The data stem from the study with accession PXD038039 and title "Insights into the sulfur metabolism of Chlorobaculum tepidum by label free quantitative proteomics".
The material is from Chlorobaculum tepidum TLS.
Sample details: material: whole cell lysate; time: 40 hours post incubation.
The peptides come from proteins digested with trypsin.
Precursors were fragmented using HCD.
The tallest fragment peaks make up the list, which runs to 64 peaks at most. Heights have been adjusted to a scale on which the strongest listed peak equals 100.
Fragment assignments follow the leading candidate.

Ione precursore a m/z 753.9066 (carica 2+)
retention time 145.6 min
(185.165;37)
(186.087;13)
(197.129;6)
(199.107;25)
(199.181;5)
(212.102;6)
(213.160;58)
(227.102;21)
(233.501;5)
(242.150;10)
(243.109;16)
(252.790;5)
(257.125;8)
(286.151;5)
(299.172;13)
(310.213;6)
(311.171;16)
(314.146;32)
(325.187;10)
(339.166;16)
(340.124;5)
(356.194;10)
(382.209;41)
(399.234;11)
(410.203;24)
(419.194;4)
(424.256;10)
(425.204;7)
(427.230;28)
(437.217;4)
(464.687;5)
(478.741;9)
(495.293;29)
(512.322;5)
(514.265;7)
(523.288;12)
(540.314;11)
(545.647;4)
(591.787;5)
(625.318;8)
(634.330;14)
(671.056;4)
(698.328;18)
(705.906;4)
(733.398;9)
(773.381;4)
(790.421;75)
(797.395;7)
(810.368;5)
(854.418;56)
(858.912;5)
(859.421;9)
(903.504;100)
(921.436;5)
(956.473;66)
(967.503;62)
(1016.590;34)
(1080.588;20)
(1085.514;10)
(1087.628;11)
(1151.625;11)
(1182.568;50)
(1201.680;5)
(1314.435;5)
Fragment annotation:
698.328  y6
797.395  y7
854.418  y8
967.503  y9
1080.588  y10
1151.625  y11
242.150  b3
356.194  b4
427.230  b5
540.314  b6
634.330  y6-CH4SO
733.398  y7-CH4SO
790.421  y8-CH4SO
903.504  y9-CH4SO
1016.590  y10-CH4SO
1087.628  y11-CH4SO
339.166  b4-NH3
410.203  b5-NH3
523.288  b6-NH3
399.234  a5
512.322  a6
243.109  int(GAN)
257.125  int(ANA)
299.172  int(NAI)
314.146  int(GANA)
Suggested sequence: LGANAILGVSM(ox)AFAR (99%)
Modified residues: oxidation on M11
Calculated monoisotopic mass: 1505.8024 Da
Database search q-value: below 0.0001
Source protein: Enolase 1 (eno1, Q8KB35)
Location: 105-119
Organism: Chlorobaculum tepidum
Measured neutral mass: 1505.799 Da
Order not shown by the fragments: L1-A3, S10-R15
Further peaks fit a co-eluting peptide: VLIPEPSFSLYDK [z=2] - b2 213.160, y3 425.204, y5 625.318, y7 859.421, y8 956.473, y9 1085.514, y10 1182.568